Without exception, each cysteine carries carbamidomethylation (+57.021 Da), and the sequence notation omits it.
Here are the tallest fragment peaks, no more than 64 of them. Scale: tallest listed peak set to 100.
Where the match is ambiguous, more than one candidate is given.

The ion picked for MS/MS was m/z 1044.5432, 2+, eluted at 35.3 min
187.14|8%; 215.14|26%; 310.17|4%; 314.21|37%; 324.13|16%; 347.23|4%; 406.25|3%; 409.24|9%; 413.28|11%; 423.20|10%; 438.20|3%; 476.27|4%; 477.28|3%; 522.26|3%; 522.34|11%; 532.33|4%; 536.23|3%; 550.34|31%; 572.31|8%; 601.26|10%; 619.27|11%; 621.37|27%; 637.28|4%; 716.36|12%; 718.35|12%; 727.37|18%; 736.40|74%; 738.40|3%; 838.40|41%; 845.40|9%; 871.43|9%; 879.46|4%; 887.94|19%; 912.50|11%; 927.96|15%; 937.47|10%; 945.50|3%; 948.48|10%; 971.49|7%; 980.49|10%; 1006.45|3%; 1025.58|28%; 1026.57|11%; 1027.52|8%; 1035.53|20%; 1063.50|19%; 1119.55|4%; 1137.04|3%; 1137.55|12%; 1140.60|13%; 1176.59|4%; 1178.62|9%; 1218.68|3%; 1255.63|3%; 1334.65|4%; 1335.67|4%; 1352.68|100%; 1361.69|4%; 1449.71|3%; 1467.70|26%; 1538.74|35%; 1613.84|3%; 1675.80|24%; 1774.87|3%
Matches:
  TLVVHADPDDLGKGGHELSK (confidence 0.99)
PTMs: none; Molecular formula: C90H146N26O31; Calculated mass: 2087.0647 Da; Share of listed intensity explained: 79%; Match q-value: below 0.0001
Identified fragments:
  187.14 a2
  215.14 b2
  314.21 b3
  324.13 int. HAD
  347.23 y3
  413.28 b4
  423.20 int. VHAD
  476.27 y4
  522.34 a5
  532.33 b5-H2O
  550.34 b5
  621.37 b6
  727.37 y7
  736.40 b7
  838.40 y16++
  871.43 b17++
  887.94 y17++
  912.50 y9
  927.96 b18++
  937.47 y18++
  948.48 b9
  971.49 b19++
  1025.58 y10
  1035.53 precursor-H2O++
  1063.50 b10
  1140.60 y11
  1176.59 b11
  1255.63 y12
  1352.68 y13
  1361.69 b13
  1467.70 y14
  1538.74 y15
  1675.80 y16
  1774.87 y17

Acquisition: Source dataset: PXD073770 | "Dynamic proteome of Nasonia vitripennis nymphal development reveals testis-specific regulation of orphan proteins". Material from Nasonia vitripennis was analysed. enzyme=trypsin. The spectra were recorded on Q Exactive HF.